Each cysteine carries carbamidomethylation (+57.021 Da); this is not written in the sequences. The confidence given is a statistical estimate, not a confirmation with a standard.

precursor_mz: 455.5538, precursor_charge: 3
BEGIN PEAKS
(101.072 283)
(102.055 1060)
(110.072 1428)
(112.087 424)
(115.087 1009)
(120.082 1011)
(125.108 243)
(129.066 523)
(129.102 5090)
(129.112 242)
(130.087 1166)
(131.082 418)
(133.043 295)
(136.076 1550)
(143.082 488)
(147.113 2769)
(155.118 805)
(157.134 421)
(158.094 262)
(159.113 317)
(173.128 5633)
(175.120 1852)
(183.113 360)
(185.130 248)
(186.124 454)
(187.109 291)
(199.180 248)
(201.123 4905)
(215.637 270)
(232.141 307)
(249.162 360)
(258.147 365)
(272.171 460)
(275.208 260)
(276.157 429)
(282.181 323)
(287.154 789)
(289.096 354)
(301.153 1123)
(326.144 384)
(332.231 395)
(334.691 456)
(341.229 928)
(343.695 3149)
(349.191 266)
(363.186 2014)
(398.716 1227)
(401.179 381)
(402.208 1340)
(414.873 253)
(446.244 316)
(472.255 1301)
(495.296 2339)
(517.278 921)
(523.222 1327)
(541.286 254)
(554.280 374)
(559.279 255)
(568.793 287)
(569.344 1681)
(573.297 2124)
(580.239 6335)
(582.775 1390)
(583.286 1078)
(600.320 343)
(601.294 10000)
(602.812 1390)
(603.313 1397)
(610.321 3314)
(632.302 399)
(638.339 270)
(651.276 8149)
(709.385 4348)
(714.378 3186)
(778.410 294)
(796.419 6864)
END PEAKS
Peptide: TVRDELAGCSEK
ID confidence: 50%
Runners-up: TVRDEIAGCSEK (confidence 50%)
Measured neutral mass: 1363.640 Da
Assignments (best match):
* 101.072 = int(AG-CO)
* 102.055 = imm. E
* 112.087 = imm. R-NH3
* 129.066 = int(AG)
* 129.102 = y1-H2O
* 129.112 = imm. R
* 130.087 = y1-NH3
* 133.043 = imm. C(cam)
* 147.113 = y1
* 157.134 = int(LA-CO)
* 173.128 = a2
* 183.113 = b2-H2O
* 185.130 = int(LA)
* 201.123 = b2
* 258.147 = y2-H2O
* 276.157 = y2
* 289.096 = int(AGC)
* 301.153 = b5^2
* 326.144 = y6^2
* 363.186 = y3
* 401.179 = int(RDE)
* 472.255 = b4
* 523.222 = y4
* 573.297 = a5
* 580.239 = y5
* 582.775 = y10^2
* 583.286 = b5-H2O
* 601.294 = b5
* 632.302 = y11^2
* 651.276 = y6
* 714.378 = b6

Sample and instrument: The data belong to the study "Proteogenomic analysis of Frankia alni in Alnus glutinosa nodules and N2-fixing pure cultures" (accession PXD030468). Pellets lysed in LDS buffer with bead-beating, short SDS-PAGE, single-band in-gel reduction, iodoacetamide alkylation and trypsin digestion. NanoLC C18 60 min gradient on a Q Exactive HF, Top20 data-dependent acquisition, spectral counting. Sample details: organism: Frankia alni; strain: ACN14a. Proteolysis was carried out with trypsin. Run on Q Exactive HF.